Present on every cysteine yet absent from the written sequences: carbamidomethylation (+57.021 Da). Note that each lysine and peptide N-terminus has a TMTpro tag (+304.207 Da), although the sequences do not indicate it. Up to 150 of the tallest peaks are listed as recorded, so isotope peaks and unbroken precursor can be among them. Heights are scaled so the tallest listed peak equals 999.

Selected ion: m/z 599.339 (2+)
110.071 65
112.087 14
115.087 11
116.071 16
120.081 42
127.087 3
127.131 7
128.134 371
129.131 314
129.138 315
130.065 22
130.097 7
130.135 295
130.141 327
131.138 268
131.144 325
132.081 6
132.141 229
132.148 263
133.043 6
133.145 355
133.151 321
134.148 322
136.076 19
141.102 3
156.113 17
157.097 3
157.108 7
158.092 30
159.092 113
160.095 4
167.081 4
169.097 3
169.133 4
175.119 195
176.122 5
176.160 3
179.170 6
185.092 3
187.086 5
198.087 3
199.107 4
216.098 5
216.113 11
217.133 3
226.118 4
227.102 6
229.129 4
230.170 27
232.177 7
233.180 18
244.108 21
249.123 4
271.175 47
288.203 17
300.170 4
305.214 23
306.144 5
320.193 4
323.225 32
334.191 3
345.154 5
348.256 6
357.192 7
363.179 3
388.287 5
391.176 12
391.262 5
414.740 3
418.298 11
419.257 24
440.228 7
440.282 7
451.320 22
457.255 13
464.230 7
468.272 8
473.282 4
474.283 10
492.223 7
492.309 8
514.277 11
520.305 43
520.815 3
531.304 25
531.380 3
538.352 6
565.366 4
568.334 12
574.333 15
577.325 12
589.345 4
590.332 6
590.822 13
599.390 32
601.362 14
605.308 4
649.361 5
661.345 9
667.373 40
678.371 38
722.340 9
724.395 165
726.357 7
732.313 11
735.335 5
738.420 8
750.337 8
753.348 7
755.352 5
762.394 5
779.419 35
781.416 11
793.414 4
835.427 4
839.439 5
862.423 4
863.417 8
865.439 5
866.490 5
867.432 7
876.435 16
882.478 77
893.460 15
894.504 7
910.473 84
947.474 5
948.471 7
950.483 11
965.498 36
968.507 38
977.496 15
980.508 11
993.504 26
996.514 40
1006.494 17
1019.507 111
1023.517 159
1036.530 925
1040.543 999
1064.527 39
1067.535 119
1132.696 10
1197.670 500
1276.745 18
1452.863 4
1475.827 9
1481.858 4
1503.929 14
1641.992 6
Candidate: NTFGWIR - 0.99
Mods: only the fixed ones; Elemental formula: C50[13C]7H85N13[15N]2O13; Calculated monoisotopic mass: 1196.6627 Da; Explained intensity: 62%; Bond coverage: 6 of 6; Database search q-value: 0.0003; Protein: Proton-coupled zinc antiporter SLC30A1 (Slc30a1, Q62720); Location: 70-76; Protein's organism: Rattus norvegicus; Neutral mass: 1196.663 Da; Order not fixed by the main ion series: none
Fragment ions: 112.087 imm(R-NH3), 120.081 imm(F), 127.131 tag reporter, 128.134 tag reporter, 129.131 tag reporter, 129.138 tag reporter, 130.135 tag reporter, 130.141 tag reporter, 131.138 tag reporter, 131.144 tag reporter, 132.141 tag reporter, 132.148 tag reporter, 133.145 tag reporter, 133.151 tag reporter, 134.148 tag reporter, 157.108 y1-H2O, 158.092 y1-NH3, 159.092 imm(W), 160.095 imm(W) iso1, 175.119 y1, 176.122 y1 iso1, 271.175 y2-NH3, 288.203 y2, 305.214 tag ion, 306.144 internal-TFG, 357.192 internal-GWI, 391.176 internal-FGW, 391.262 a1, 419.257 b1, 457.255 y3-NH3, 474.283 y3, 492.223 internal-TFGW, 492.309 a2, 514.277 y4-NH3, 520.305 b2, 531.304 y4, 590.332 precursor-H2O 2+, 590.822 precursor-NH3 2+, 649.361 b3-H2O, 661.345 y5-NH3, 667.373 b3, 678.371 y5, 724.395 b4, 762.394 y6-NH3, 779.419 y6, 882.478 a5, 910.473 b5, 1197.670 precursor

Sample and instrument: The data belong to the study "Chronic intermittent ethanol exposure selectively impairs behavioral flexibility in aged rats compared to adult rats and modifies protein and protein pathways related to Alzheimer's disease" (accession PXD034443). Organism(s): Rattus norvegicus. Conditions of this sample: material: hippocampus; time: aged (70 weeks old at start); tmt mix: ethanol gavage and water gavage rats; fraction: 15. Digestion of the proteins employed trypsin. Spectrometer: Q Exactive HF.